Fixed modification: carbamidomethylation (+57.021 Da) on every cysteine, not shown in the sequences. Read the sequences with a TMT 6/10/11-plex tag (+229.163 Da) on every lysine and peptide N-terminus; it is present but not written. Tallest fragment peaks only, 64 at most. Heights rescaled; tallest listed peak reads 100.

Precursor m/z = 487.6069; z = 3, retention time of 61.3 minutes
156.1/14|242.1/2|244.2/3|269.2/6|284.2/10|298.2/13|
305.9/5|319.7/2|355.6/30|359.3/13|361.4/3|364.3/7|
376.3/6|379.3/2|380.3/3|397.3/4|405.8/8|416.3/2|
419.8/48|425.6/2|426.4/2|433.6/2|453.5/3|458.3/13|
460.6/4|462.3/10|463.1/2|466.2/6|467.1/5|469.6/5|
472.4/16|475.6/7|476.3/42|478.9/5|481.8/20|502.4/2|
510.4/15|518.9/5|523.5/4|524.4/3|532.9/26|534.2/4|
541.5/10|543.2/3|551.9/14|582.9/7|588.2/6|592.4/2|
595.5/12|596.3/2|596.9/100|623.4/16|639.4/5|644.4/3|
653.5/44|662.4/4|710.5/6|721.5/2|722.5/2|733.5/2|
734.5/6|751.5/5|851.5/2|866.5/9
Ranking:
1. EVHDQLLQLH (99%)
Elemental formula: C62[13C]4H106N17[15N]O19
Theoretical neutral mass: 1459.7986 Da
Error: +0.2 ppm
Bond coverage: 9 of 9
Taxon: Homo sapiens
Observed mass: 1459.799 Da
Order taken from the database: none
Fragment ions: 596.9: b8(2+) | 419.8: b5(2+) | 653.5: b9(2+) | 476.3: b6(2+) | 355.6: b4(2+) | 532.9: b7(2+) | 481.8: p-18(3+) | 623.4: y5 | 510.4: y4 | 156.1: y1 | 551.9: y9(2+) | 359.3: b1 | 458.3: b2 | 298.2: b3(2+) | 595.5: b3 | 866.5: y7 | 734.5: y6-17 | 710.5: b4 | 269.2: y2 | 376.3: y6(2+) | 751.5: y6 | 397.3: y3 | 380.3: y3-17 | 596.3: b3 13C

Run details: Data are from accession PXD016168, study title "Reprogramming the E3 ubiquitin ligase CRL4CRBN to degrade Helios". The analysed material came from Homo sapiens. Experimental condition: run type: fraction series; strain: Jurkat; material: cells; health: T-cell acute lymphoblastic leukemia cell line; time: 4 hours; tmt channels: vehicle (DMSO) x3, ALV1 1 µM, ALV2 1 µM; fraction: 19. Enzyme used for proteolysis: trypsin. Acquisition details: instrument Orbitrap Fusion Lumos, fragmentation CID. MS2 resolution: low (0.5 m/z tolerance).